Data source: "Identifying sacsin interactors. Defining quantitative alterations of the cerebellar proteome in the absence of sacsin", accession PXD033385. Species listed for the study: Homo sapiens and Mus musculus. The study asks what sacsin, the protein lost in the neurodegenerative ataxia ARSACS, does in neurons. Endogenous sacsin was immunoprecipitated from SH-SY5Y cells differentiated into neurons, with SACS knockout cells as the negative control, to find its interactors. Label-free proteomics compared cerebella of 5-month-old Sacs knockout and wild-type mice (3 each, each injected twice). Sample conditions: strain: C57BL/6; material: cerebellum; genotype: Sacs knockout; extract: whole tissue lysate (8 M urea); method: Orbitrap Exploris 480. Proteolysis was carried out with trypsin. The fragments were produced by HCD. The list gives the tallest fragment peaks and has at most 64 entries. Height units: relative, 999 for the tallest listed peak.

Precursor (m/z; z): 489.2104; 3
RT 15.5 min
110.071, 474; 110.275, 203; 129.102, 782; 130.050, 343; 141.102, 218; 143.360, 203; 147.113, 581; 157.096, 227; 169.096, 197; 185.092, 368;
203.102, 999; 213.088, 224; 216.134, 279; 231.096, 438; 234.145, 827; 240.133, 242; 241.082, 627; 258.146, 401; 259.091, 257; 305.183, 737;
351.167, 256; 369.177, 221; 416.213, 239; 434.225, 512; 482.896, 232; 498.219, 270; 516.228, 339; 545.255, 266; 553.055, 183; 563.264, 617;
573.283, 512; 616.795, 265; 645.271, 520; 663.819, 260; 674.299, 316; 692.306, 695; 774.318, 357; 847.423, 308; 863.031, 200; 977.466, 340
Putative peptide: KEEEEEEEEASK - 0.99
Calculated mass: 1464.6104 Da
Backbone bonds with an ion: 9 of 11
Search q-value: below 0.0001
Protein: Alpha-internexin (Ina, P46660)
Residues: 448-459
Taxon: Mus musculus
Measured neutral mass: 1464.609 Da
Explained peaks:
| m/z | ion |
|---|---|
| 234.145 | y2 |
| 129.102 | y1-H2O |
| 305.183 | y3 |
| 692.306 | y6 |
| 241.082 | internal-EE-H2O |
| 563.264 | y5 |
| 147.113 | y1 |
| 645.271 | b5 |
| 434.225 | y4 |
| 231.096 | internal-EE-CO |
| 258.146 | b2 |
| 185.092 | b3-H2O++ |
| 774.318 | b6 |
| 516.228 | b4 |
| 674.299 | y6-H2O |
| 216.134 | y2-H2O |
| 498.219 | b4-H2O |
| 545.255 | y5-H2O |
| 259.091 | internal-EE |
| 240.133 | b2-H2O |
| 416.213 | y4-H2O |
| 369.177 | b3-H2O |